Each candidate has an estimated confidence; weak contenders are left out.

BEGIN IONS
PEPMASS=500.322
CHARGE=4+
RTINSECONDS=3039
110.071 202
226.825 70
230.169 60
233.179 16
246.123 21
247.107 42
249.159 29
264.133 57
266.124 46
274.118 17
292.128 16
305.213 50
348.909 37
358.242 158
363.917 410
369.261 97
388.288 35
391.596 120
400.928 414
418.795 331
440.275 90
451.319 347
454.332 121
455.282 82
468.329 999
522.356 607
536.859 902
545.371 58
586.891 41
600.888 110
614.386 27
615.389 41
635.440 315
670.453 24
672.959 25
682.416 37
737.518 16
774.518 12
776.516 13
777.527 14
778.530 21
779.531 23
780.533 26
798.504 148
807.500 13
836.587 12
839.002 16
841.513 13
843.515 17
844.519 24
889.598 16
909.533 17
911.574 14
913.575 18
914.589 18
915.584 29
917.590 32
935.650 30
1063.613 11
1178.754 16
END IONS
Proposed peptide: [+304.2071]-K[+304.2071]VVHQYLAK[+304.2071] 99%
PTMs: a TMTpro tag on the N-terminus, a TMTpro tag on K1 and a TMTpro tag on K9 | Elemental formula: C75[13C]21H159N17[15N]6O21 | Theoretical neutral mass: 1997.2608 Da | Backbone bonds with an ion: 8 of 8 | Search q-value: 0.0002 | From protein: Highly similar to B. subtilis Jag protein (jag, Q6MGL4) | Protein positions: 140-148 | Organism: Bdellovibrio bacteriovorus | Residues whose order the peaks leave open: none
Marked peaks: 110.071 = imm. H; 264.133 = internal QY-28; 266.124 = internal HQ; 292.128 = internal QY; 305.213 = cleaved tag; 358.242 = b4^3; 369.261 = b1^2; 400.928 = b5^3; 418.795 = b2^2; 451.319 = y1; 455.282 = b6^3; 468.329 = b3^2; 522.356 = y2; 536.859 = b4^2; 600.888 = b5^2; 635.440 = y3; 682.416 = b6^2; 737.518 = b1; 798.504 = y4; 836.587 = b2; 909.533 = y5-17; 935.650 = b3; 1063.613 = y6

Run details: The sample was taken from Bdellovibrio bacteriovorus HD100. The sample: strain: HD100 and K-12 MG1655; material: cell pellet; genotype: wild type; medium: Ca/HEPES buffer. Proteins were cut into peptides with trypsin. Data acquired on Orbitrap Fusion Lumos.